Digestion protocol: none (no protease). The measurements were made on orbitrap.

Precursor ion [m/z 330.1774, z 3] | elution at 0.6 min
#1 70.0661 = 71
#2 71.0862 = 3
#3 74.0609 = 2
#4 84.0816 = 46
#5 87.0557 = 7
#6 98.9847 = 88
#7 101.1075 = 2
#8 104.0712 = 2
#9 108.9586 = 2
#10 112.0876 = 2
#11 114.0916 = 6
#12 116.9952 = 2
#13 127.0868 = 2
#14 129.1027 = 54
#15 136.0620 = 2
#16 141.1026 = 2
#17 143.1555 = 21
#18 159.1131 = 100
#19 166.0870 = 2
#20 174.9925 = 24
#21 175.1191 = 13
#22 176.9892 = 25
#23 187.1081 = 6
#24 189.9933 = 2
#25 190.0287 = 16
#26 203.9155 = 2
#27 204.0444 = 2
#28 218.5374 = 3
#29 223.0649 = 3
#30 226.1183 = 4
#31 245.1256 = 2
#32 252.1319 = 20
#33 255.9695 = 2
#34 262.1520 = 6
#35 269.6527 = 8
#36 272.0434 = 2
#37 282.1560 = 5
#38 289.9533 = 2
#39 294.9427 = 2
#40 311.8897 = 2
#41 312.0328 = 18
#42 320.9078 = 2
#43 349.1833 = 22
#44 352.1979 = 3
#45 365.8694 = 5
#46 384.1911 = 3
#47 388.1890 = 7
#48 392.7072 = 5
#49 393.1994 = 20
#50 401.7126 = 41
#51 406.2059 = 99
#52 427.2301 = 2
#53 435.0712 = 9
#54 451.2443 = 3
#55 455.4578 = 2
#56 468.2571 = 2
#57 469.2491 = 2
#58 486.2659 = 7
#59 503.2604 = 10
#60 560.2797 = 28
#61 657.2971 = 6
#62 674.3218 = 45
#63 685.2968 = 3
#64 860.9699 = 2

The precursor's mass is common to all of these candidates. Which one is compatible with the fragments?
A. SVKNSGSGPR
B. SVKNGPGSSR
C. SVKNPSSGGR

B; SVKNGPGSSR. Per candidate, the matched b and y ions number 6 for A, 12 for B and 6 for C.

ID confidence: very high
Ions assigned: imm. P at 70.0661 | imm. K-NH3 at 84.0816 | imm. N at 87.0557 | imm. K at 101.1075 | imm. R-NH3 at 112.0876 | a2 at 159.1131 | y1 at 175.1191 | b2 at 187.1081 | y2-NH3 at 245.1256 | y5++ at 252.1319 | y2 at 262.1520 | y3 at 349.1833 | y8-H2O++ at 392.7072 | y8-NH3++ at 393.1994 | y8++ at 401.7126 | y4 at 406.2059 | y9++ at 451.2443 | b5-H2O at 468.2571 | b5 at 486.2659 | y5 at 503.2604 | y6 at 560.2797 | y7-NH3 at 657.2971 | y7 at 674.3218